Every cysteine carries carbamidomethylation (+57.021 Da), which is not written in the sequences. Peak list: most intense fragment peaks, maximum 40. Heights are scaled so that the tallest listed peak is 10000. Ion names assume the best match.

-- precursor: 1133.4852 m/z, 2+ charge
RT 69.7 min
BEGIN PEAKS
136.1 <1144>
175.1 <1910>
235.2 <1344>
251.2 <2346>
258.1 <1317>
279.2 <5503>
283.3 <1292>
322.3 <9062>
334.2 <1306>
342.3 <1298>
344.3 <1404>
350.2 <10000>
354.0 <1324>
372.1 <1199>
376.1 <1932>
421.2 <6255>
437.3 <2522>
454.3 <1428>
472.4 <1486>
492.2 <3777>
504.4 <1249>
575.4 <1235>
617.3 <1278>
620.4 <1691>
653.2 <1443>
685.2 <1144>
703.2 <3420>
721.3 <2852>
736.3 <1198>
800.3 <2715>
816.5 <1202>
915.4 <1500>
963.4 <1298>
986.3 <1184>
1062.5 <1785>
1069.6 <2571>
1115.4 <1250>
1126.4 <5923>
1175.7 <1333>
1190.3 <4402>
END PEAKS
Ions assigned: 175.1 = y1 +R | 322.3 = y2 +F | 437.3 = y3 +D | 653.2 = y5 +SE | 800.3 = y6 +M(ox) | 915.4 = y7 +D | 986.3 = y8 +A | 1190.3 = y10 +GM(ox) | 279.2 = b2 +DY | 350.2 = b3 +A | 421.2 = b4 +A | 492.2 = b5 +A | 620.4 = b6 +Q | 721.3 = b7 +T | 963.4 = b9 +IE | 703.2 = b7-H2O | 816.5 = b8-H2O | 251.2 = a2 | 1115.4 = y9-H2O or b11-H2O | 136.1 = imm. Y
Sequence: DYAAAQTIEIGM(ox)ADM(ox)SEDFR (prob. 99%)
Calculated mass: 2264.9566 Da | Mass error: -0.3 ppm | Intensity explained: 66% | Measured neutral mass: 2264.956 Da

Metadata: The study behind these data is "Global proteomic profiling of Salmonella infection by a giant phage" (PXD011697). Recorded for this sample: organism: Salmonella enterica serovar Typhimurium; material: cells; medium: M9CA medium with glucose. Proteins were digested with trypsin. Data acquired on Orbitrap Fusion Lumos. The fragment scans are low resolution (about ±0.5 m/z).